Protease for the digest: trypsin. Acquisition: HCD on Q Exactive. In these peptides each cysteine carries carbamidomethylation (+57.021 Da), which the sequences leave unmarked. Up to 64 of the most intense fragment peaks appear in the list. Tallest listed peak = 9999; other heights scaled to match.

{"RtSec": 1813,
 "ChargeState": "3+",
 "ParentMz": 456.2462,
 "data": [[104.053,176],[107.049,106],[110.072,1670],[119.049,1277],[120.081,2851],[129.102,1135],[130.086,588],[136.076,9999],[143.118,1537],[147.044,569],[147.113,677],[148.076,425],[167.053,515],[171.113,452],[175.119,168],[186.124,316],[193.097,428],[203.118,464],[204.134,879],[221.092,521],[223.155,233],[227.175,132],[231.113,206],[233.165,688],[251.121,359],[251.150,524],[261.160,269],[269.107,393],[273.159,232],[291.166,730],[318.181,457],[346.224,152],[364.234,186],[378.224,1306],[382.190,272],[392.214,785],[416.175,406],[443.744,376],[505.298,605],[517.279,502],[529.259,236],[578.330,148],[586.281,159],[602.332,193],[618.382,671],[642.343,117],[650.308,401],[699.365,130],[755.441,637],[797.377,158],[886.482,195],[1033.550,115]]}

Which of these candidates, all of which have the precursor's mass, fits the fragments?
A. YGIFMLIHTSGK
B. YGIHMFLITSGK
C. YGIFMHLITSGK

Answer: C

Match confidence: near certain, 99%
Assignments:
- 136.08: immonium Y
- 120.08: immonium F
- 110.07: immonium H
- 143.12: internal-GI-CO
- 378.22: y7²⁺
- 129.10: y1-H2O
- 204.13: y2
- 392.21: y4
- 291.17: y3
- 233.17: internal-IF-CO
- 147.11: y1
- 618.38: y6
- 755.44: y7
- 505.30: y5
- 130.09: y1-NH3
- 251.15: internal-HL
- 221.09: b2
- 517.28: y9²⁺
- 318.18: internal-GIF
- 171.11: internal-GI
- 193.10: a2
- 416.18: internal-FMH
- 269.11: internal-MH
- 443.74: y8²⁺
- 186.12: y2-H2O
- 382.19: internal-MHL
- 261.16: internal-IF
- 529.26: internal-IFMH
- 223.16: internal-HL-CO
- 273.16: y3-H2O
- 886.48: y8
- 602.33: y11²⁺
- 364.23: internal-HLI
- 104.05: immonium M
- 227.18: internal-LI
- 1033.55: y9